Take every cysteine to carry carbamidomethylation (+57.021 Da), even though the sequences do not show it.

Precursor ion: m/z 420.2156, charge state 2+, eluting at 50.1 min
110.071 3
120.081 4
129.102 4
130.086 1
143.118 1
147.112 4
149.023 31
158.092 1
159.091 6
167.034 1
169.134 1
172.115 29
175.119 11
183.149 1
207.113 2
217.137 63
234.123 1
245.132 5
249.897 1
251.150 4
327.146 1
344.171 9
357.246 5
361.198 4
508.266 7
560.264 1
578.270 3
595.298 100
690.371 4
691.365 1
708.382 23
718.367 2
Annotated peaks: Imm-F = 120.081, y1-NH3 = 158.092, Imm-W = 159.091, y1 = 175.119, a2 = 217.137, b2 = 245.132, y2-NH3 = 344.171, y2 = 361.198, y3 = 508.266, y4-NH3 = 578.270, y4 = 595.298, y5-H2O = 690.371, y5 = 708.382
Candidate: MISFWR - very strong
Molecular formula: C40H58N10O8S | Calculated mass: 838.4160 Da | Error: +0.8 ppm | Explained intensity: 72% | Bonds covered: 5 of 5 | Taxon: Homo sapiens | Measured neutral mass: 838.417 Da | Stretches of unproven order: none

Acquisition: Species of origin: Homo sapiens. The peptides come from proteins digested with trypsin. Dissociation method: HCD.